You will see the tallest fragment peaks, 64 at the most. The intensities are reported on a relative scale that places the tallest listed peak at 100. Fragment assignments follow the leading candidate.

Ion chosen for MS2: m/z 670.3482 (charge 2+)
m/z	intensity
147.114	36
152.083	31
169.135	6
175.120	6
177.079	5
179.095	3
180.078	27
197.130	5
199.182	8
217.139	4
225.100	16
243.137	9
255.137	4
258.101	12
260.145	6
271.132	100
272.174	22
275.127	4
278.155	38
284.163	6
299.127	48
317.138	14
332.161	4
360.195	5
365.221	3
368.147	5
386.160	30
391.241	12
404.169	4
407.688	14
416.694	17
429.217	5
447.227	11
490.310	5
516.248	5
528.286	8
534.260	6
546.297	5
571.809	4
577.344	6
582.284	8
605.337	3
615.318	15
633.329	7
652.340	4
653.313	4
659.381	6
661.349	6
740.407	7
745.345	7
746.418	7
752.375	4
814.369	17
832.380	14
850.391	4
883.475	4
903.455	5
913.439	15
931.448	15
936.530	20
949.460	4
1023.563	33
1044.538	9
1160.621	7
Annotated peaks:
- y_1, 147.11
- y_2, 278.16
- y_3, 391.24
- y_4, 490.31
- y_5, 577.34
- y_6, 740.41
- y_8, 936.53
- y_9, 1023.56
- y_10, 1160.62
- b_1, 180.08
- b_2, 317.14
- b_3, 404.17
- b_7, 850.39
- b_8, 949.46
- y_2-18, 260.15
- y_10-18^2+, 571.81
- b_2-18, 299.13
- b_3-18, 386.16
- b_5-18, 582.28
- b_6-18, 745.35
- b_7-18, 832.38
- b_7-18^2+, 416.69
- b_8-18, 931.45
- b_9-18, 1044.54
- a_1, 152.08
- prec-18^2+, 661.35
- int(PV-28), 169.14
- int(PV), 197.13
- int(HS), 225.10
- int(SPV), 284.16
- int(PVY), 360.20
- int(SPVY), 447.23
- int(PVYSV), 546.30
- int(PVYSVI), 659.38
Sequences that fit:
* (+42.01)-HHSPVYSVIMK (fairly confident)
Elemental formula: C61H94N16O16S
Calculated mass: 1338.6754 Da
Mass error: +4.8 ppm
Bonds covered: 9 of 10
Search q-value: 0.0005
Protein's organism: Bombyx mori
Measured neutral mass: 1338.682 Da
Residues the ladder does not order: P4-V5

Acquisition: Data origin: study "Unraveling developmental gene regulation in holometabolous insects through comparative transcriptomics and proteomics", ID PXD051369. The material is from Bombyx mori. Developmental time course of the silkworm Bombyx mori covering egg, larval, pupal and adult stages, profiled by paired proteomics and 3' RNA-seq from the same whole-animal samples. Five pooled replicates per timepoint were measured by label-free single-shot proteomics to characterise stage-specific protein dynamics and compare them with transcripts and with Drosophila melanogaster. Sample details: material: whole animal; time: egg, freshly laid (white); stage: egg. The proteins underwent trypsin digestion. Fragment spectra were generated by HCD and measured on Orbitrap Exploris 480.